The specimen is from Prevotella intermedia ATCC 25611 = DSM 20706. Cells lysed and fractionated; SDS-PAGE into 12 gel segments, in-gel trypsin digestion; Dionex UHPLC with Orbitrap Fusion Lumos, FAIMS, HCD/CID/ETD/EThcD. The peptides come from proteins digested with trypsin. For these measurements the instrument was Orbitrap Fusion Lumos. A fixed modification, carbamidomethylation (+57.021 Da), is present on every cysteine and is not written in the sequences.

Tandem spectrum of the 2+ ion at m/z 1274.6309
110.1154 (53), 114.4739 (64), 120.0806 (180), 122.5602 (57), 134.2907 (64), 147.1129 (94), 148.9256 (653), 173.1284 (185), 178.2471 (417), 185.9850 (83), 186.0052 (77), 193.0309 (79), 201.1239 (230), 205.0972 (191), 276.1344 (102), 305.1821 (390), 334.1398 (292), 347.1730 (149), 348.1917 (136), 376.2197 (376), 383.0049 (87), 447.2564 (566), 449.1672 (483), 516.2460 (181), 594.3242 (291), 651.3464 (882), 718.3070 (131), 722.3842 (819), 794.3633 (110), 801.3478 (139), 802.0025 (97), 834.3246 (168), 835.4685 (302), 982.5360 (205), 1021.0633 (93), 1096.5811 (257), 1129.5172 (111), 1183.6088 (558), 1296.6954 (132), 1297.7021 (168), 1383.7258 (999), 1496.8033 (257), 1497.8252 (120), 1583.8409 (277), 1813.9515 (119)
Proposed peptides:
1) SIFGEDSTQSISLSNFLAGFAASAK (confident)
Modifications: none
Elemental formula: C113H174N28O39
Theoretical neutral mass: 2547.2493 Da
Intensity explained: 77%
Bonds covered: 17 of 24
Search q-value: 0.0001
Neutral mass: 2547.247 Da
Residues whose order the peaks leave open: S1-I2, G4-Q9, S23-A24
Interpreted peaks: 120.0806 is immonium F, 147.1129 is y1, 173.1284 is a2, 201.1239 is b2, 205.0972 is FG internal, 276.1344 is AGF internal, 305.1821 is y3, 334.1398 is FGE internal, 347.1730 is AGFA internal, 348.1917 is b3, 376.2197 is y4, 447.2564 is y5, 449.1672 is FGED internal, 516.2460 is b5-18, 594.3242 is y6, 651.3464 is y7, 718.3070 is b7-18, 722.3842 is y8, 835.4685 is y9, 982.5360 is y10, 1096.5811 is y11, 1183.6088 is y12, 1296.6954 is y13, 1297.7021 is y13 13C, 1383.7258 is y14, 1496.8033 is y15, 1583.8409 is y16